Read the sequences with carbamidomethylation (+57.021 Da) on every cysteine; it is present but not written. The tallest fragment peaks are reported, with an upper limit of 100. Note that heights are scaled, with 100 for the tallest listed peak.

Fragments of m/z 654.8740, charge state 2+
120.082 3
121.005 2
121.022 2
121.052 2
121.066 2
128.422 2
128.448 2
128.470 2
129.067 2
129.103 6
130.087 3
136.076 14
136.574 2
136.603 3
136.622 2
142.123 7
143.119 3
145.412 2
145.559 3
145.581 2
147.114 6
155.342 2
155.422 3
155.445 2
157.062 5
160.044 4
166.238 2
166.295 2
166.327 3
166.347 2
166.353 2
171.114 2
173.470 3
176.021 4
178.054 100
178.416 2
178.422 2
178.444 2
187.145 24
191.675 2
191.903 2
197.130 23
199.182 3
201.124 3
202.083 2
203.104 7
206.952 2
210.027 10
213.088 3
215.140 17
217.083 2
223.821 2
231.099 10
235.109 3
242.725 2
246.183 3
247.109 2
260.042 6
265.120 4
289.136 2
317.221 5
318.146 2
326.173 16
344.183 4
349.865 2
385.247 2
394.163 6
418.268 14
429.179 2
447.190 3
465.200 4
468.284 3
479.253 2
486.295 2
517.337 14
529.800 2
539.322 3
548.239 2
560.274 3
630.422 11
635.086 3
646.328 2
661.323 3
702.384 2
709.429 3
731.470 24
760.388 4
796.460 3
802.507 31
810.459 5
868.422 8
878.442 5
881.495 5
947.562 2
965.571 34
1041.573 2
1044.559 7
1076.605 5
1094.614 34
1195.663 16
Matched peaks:
  129.10 y1-H2O
  130.09 y1-NH3
  136.08 imm. Y
  143.12 int(AV-CO)
  147.11 y1
  171.11 int(AV)
  187.15 a2
  197.13 b2-H2O
  201.12 int(VT)
  203.10 int(TE-CO)
  213.09 int(TE-H2O)
  215.14 b2
  231.10 int(TE)
  235.11 int(YA)
  246.18 y2
  317.22 y3
  326.17 b3-H2O
  344.18 b3
  385.25 int(ATIV)
  394.16 int(TEY)
  418.27 y4
  465.20 int(TEYA)
  517.34 y5
  560.27 b5-H2O
  630.42 y6
  661.32 b6-H2O
  731.47 y7
  802.51 y8
  947.56 y9-H2O
  965.57 y9
  1076.61 y10-H2O
  1094.61 y10
  1195.66 y11
Best candidate: ITEYATIVTAVK
ID confidence: high, 99%
Mods: none | Molecular formula: C60H101N13O19 | Mass error: -0.2 ppm | Matched intensity: 54% | Backbone bonds with an ion: 11 of 11 | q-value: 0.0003

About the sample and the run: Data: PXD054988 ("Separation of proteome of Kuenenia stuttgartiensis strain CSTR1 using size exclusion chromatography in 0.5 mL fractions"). Material from Candidatus Kuenenia stuttgartensis was analysed. Recorded for this sample: run type: fraction series; strain: CSTR1; material: cell extract; extract: size exclusion fraction F3 (0.5 mL); fraction: F3. The digesting enzyme was trypsin. Instrument and fragmentation method: Orbitrap Fusion, HCD.